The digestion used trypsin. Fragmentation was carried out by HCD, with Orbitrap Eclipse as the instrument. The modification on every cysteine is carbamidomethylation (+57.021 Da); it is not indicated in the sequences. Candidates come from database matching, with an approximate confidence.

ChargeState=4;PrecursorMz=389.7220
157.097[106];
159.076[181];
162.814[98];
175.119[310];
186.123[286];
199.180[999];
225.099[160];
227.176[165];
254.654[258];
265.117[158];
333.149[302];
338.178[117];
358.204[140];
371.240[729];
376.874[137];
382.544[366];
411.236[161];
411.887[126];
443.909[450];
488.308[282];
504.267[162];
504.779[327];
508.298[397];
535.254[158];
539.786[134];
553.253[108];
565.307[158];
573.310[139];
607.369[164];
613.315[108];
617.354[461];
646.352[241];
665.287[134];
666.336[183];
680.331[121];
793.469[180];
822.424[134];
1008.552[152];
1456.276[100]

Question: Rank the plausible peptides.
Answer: LIPSHSQSVVHPVR (high, 99%)

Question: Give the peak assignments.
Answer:
175.119	y1
186.123	y3++
199.180	a2
225.099	int(SH)
227.176	b2
254.654	y4++
371.240	y3
382.544	y10+++
443.909	y12+++
504.779	y9++
508.298	y4
573.310	y10++
607.369	y5
793.469	y7
1008.552	y9

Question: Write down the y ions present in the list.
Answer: y1, y3, y4, y5, y7, y9, y10 and y12.

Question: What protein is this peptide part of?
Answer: Basement membrane-specific heparan sulfate proteoglycan core protein (Hspg2, A0A8C2N3A8), residues 2524 to 2537; it is shared, with other genes numbering 1.